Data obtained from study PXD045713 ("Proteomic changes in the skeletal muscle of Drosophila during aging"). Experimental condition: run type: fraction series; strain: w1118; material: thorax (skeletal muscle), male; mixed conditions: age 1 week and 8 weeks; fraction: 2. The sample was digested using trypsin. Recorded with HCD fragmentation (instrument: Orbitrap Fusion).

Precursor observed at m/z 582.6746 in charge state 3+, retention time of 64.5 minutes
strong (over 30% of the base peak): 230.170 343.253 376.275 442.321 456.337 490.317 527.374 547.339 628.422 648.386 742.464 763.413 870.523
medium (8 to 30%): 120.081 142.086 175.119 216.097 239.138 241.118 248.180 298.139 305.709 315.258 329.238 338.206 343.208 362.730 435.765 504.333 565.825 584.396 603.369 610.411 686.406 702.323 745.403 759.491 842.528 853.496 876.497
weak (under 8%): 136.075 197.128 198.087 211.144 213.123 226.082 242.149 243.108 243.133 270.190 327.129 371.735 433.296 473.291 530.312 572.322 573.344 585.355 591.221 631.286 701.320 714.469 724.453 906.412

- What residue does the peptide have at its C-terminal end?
  K (lysine).

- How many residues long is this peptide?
  Residue count: 12.

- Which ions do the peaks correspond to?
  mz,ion
376.275,y1 +K(+229.16)
490.317,y2 +N
547.339,y3 +G
648.386,y4 +T
763.413,y5 +D
876.497,y6 +I
343.253,b1 +(+229.16)-L
456.337,b2 +L
527.374,b3 +A
628.422,b4 +T
742.464,b5 +N
870.523,b6 +Q
473.291,y2-NH3
530.312,y3-NH3
745.403,y5-H2O
610.411,b4-H2O
724.453,b5-H2O
853.496,b6-NH3
315.258,a1
714.469,a5
842.528,a6
198.087,int(TN-H2O)
216.097,int(TN)
242.149,int(QI)
243.108,int(NQ)
230.170,cleaved tag

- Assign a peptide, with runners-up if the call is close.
  (+229.16)-LLATNQIDTGNK(+229.16) - almost certain, 99%

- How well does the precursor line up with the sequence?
  Against the calculated m/z of 582.6769, the error is -4.0 ppm.